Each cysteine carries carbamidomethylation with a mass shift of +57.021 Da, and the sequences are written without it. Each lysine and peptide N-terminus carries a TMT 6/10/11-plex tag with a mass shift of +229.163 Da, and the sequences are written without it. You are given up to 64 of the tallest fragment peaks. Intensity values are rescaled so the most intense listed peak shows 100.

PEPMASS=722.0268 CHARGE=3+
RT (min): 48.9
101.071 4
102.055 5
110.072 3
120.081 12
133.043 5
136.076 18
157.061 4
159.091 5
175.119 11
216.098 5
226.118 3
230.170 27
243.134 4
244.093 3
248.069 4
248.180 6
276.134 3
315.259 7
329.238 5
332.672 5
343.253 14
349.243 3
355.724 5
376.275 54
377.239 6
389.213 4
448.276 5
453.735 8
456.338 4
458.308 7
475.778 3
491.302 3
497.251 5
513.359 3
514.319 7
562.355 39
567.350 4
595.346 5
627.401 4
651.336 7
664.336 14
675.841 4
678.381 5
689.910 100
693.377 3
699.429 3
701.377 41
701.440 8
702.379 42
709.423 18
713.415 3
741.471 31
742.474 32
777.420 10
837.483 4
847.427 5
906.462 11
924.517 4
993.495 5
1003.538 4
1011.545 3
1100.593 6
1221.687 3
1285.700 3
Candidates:
  VMGM[Oxidation]LESCSSQFWK 55%
  VM[Oxidation]GMLESCSSQFWK 40%
The fragments leave the site open.
Annotated peaks under the best match:
376.275: y1
562.355: y2
230.170: intact tag
709.423: y3
664.336: b4
120.081: F immonium
906.462: b6
777.420: b5
159.091: W immonium
102.055: E immonium
329.238: b1
993.495: b7
133.043: C(cam) immonium
837.483: y4
924.517: y5
101.071: Q immonium
1011.545: y6

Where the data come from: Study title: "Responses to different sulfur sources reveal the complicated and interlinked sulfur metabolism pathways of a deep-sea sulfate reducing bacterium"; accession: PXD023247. Source species: Oceanidesulfovibrio marinus. Sample details: run type: fraction series; strain: CS1; material: cells. Digested with trypsin. Data were collected with HCD fragmentation on Q Exactive Plus.